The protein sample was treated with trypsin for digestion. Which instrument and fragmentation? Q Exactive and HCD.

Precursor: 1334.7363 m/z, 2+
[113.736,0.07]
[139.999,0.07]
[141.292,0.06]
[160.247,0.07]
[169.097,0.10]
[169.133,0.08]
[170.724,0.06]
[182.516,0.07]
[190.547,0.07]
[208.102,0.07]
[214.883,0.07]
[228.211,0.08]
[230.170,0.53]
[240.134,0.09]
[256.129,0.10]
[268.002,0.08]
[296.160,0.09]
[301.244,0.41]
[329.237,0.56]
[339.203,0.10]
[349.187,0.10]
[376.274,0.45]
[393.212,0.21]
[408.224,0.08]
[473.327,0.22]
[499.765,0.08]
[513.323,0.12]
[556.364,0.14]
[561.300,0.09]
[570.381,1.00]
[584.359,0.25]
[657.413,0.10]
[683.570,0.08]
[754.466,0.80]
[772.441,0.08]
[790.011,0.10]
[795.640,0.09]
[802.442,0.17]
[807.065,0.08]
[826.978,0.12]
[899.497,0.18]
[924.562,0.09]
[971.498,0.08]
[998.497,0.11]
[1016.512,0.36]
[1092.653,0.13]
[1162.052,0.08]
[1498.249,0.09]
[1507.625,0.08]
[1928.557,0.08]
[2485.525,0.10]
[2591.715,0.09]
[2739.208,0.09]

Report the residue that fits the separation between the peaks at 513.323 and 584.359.
A residue mass of 71.037, that of alanine (A), matches the observed gap of 71.036.

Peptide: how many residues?
Residue count: 23.

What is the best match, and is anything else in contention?
(tmt)-VPSAPVSC(mmts)PPPTPAPAAVPSPPK(tmt)
Reliability: 0.99
Competing matches: -

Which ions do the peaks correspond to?
570.381 y3, 754.466 y5, 329.237 b1, 230.170 whole tag, 376.274 y1, 301.244 a1, 1016.512 b8, 584.359 b4, 473.327 y2, 393.212 int PPPT, 556.364 a4, 1092.653 y9, 513.323 b3, 826.978 y15²⁺, 998.497 b8-H2O, 339.203 int PAAV, 657.413 y4, 169.097 int AP, 256.129 int PSA, 561.300 int PPPTPA, 924.562 y7, 240.134 int APA, 296.160 int PPT, 408.224 int PAPAA

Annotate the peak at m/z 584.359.
m/z 584.359 is assigned as b4, that is, the first 4 residues (VPSA), charge 1+.

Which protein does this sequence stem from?
BAG cochaperone 3 (BAG3, G1T1S7), residues 597 to 619.

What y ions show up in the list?
y1, y2, y3, y4, y5, y7, y9 and y15.

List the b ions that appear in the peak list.
b1, b3, b4 and b8.